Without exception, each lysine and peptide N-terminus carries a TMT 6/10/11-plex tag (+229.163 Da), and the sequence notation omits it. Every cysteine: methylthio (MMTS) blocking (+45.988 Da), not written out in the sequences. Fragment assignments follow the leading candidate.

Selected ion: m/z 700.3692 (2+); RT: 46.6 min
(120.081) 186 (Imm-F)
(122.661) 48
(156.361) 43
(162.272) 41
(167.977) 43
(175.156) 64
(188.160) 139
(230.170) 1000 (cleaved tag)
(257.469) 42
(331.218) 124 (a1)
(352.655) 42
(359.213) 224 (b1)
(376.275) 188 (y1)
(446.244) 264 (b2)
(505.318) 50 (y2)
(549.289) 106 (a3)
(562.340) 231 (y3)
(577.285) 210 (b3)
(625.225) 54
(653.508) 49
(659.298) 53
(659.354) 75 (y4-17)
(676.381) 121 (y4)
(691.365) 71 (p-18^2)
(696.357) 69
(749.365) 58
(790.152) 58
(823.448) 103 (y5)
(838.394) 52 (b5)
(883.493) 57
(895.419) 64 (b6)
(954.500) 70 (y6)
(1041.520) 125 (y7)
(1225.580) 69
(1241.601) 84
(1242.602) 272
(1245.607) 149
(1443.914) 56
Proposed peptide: ESMFNGEK [99%]
Molecular formula: C55[13C]8H100N12[15N]2O19S | Monoisotopic mass: 1398.7219 Da | Error: +1.4 ppm | Observed mass: 1398.724 Da | Residues whose order the peaks leave open: none

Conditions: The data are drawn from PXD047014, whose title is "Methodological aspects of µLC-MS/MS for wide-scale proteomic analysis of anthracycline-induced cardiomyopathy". Source organism: Oryctolagus cuniculus. Sample conditions: strain: New Zealand White; material: left ventricular myocardium; tmt channels: daunorubicin-treated and saline control, 3 animals each. Peptides were produced with trypsin as the protease. Which instrument and fragmentation? Q Exactive and HCD.